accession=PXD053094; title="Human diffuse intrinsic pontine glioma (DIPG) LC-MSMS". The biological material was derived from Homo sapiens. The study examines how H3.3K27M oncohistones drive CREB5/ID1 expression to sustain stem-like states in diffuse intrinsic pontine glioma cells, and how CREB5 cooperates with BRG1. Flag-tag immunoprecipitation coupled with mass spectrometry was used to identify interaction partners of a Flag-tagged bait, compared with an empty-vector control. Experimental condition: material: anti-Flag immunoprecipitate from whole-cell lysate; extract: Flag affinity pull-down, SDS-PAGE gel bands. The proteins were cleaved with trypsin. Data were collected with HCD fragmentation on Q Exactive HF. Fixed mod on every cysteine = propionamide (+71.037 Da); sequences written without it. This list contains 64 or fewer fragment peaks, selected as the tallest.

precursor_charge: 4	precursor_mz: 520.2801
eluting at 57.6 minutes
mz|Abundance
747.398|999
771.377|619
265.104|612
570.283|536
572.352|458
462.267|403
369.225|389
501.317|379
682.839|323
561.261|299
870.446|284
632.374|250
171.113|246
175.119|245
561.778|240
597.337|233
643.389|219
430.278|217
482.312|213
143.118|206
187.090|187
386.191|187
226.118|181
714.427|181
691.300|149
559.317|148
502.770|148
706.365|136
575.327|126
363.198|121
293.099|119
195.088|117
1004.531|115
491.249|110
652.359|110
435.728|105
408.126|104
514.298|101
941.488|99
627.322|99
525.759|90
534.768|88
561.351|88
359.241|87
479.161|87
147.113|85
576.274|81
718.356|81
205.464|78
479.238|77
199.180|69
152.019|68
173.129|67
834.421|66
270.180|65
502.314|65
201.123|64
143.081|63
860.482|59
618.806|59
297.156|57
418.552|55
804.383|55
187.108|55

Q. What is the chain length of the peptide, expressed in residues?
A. 22 residues in total.

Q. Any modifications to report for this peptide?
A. Nope.

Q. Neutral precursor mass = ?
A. Evaluating 4 × (m/z − 1.00728) gives 2077.091 Da.

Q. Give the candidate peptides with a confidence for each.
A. {"HGAPSPSHPISAPQAAAAAALR": "99%"}

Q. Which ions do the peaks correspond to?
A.
y1	175.12
b2	195.09
int(GAP)	226.12
int(APQ)	297.16
y3	359.24
y4	430.28
b15 3+	479.24
b10 2+	491.25
y5	501.32
b11-H2O 2+	525.76
b11 2+	534.77
b12 2+	570.28
y6	572.35
y13-NH3 2+	597.34
b13 2+	618.81
y7	643.39
b14 2+	682.84
y8	714.43
b15 2+	718.36

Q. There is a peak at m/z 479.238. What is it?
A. Identity of m/z 479.238: b15 3+ - the first 15 residues (HGAPSPSHPISAPQA), charge 3+.

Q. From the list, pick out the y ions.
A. y1, y3, y4, y5, y6, y7 and y8.

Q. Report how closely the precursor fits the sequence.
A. From the calculated m/z, 520.2777, an error of +4.6 ppm follows.